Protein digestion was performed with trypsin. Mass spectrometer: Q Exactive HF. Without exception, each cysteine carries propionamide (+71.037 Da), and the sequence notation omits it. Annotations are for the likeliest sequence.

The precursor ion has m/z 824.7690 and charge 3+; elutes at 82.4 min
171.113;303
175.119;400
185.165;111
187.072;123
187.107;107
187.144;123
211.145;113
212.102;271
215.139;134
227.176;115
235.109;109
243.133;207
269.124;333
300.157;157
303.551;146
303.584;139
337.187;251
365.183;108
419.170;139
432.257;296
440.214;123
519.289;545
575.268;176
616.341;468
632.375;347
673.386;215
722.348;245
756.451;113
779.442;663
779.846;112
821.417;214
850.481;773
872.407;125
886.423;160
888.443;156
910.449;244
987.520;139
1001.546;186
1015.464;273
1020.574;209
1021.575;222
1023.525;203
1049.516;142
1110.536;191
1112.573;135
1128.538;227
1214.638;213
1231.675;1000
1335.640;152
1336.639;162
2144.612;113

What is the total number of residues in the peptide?
Residue count: 24.

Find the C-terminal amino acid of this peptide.
Arginine, symbol R.

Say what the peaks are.
175.119	y1+
432.257	y4+
519.289	y5+
632.375	y6+
779.442	y7+
850.481	y8+
1020.574	y10+
1231.675	y12+
616.341	y12++
171.113	b2+
300.157	b3+
886.423	b9+
1015.464	b10+
1128.538	b11+
1214.638	y12-NH3+
440.214	b5-H2O+
1110.536	b11-H2O+
211.145	internal-LP
212.102	internal-PN
215.139	internal-IE-CO
227.176	internal-IL
243.133	internal-IE
269.124	internal-PNG
1021.575	y10+ isotope

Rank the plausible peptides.
GIETGAEDLEILPNGLAFISSGLR, probability 99%

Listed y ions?
y1, y4, y5, y6, y7, y8, y10 and y12.

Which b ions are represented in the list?
b2, b3, b9, b10 and b11.